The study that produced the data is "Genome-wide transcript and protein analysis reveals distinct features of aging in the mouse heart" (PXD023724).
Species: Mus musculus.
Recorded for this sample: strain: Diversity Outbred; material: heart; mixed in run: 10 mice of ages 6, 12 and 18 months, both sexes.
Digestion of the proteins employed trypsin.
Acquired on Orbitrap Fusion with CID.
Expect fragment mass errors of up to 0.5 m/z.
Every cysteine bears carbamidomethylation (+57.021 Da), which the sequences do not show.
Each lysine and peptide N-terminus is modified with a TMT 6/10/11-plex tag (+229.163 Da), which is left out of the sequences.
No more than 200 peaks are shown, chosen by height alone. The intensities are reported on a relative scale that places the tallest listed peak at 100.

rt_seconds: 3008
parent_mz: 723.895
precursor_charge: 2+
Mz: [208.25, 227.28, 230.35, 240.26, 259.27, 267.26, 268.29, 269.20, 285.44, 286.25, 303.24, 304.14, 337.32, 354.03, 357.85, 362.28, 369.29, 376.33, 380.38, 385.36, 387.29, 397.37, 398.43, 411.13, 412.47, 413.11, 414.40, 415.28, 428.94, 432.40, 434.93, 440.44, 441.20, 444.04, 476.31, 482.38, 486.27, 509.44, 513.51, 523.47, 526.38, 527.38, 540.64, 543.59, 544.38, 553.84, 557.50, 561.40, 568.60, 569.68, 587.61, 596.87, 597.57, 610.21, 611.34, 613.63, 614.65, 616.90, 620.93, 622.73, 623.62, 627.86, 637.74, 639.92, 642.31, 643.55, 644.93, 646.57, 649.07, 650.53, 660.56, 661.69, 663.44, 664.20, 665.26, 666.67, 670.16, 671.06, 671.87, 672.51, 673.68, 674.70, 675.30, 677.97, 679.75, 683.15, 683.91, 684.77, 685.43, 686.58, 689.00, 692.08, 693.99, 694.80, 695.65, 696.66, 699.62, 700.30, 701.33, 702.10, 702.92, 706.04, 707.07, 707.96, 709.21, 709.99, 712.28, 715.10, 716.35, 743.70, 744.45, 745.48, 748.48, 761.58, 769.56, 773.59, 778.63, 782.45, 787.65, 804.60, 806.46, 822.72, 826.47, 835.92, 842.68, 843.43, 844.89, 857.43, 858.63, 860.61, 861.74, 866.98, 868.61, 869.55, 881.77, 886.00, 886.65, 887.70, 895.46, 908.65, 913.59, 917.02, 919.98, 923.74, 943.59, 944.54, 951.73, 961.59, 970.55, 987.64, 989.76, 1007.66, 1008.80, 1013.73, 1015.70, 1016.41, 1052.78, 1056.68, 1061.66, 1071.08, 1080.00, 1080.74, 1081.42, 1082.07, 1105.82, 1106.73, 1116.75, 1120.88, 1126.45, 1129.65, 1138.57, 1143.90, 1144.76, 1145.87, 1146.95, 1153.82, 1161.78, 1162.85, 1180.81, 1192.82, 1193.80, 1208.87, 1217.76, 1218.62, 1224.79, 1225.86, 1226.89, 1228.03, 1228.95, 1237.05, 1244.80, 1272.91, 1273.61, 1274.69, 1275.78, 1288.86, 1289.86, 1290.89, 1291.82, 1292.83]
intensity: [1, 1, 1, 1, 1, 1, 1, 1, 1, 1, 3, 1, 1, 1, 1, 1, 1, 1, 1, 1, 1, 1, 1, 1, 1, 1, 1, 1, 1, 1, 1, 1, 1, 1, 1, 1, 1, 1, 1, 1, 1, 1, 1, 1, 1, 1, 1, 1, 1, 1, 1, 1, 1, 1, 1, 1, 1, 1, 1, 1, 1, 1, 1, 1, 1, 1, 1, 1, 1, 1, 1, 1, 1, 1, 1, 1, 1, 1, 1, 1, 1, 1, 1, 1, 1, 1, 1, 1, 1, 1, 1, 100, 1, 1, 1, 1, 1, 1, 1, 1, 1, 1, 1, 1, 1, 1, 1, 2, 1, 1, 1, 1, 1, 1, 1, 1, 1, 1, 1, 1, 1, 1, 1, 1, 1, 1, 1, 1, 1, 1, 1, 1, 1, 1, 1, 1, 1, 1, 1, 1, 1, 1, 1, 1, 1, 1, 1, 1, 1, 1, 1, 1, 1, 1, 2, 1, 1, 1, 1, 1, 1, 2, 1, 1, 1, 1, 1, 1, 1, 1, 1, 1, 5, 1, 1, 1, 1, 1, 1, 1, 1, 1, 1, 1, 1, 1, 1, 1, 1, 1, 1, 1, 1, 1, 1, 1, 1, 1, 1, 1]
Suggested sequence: PIM[Oxidation]VTVEEQR [toss-up, 55%]
Neutral mass: 1445.775 Da
Ion assignments:
y2: 303.24
precursor-H2O²⁺: 715.10
b7: 1015.70
b8: 1144.76
b8 13C: 1145.87